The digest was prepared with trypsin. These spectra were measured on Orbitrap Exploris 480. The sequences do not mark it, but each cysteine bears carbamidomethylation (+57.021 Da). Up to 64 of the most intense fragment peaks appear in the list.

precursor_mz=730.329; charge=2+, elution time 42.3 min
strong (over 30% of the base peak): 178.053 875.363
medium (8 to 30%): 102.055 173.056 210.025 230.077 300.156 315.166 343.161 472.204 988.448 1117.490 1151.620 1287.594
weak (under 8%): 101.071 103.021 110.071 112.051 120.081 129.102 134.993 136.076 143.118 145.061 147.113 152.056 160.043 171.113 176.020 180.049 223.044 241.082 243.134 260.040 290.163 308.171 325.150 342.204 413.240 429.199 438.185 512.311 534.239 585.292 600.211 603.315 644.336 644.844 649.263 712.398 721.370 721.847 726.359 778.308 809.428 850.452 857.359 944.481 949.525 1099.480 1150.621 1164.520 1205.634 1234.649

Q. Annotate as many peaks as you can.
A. y1 +K 147.113; y4 +EEE 534.239; y5 +D 649.263; y6 +E 778.308; y7 +P 875.363; y7^2+ 438.185; y8 +L 988.448; y9 +E 1117.490; y11 +GL 1287.594; b1 +(carb)-E 173.056; b2 +G 230.077; b3 +L 343.161; b4 +E 472.204; b5 +L 585.292; y1-18 129.102; y7-18 857.359; y9-18 1099.480; b3-18 325.150; a1 145.061; a3 315.166; int(GL-28) 143.118; int(GL) 171.113; int(LE) 243.134; int(GLE) 300.156; int(GLEL) 413.240; int(PEDEE) 600.211; imm(E) 102.055

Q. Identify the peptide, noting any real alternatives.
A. {"(carb)-EGLELPEDEEEK": "fairly high"}

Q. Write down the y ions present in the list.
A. y1, y4, y5, y6, y7, y8, y9 and y11.

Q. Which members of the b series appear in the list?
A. b1, b2, b3, b4 and b5.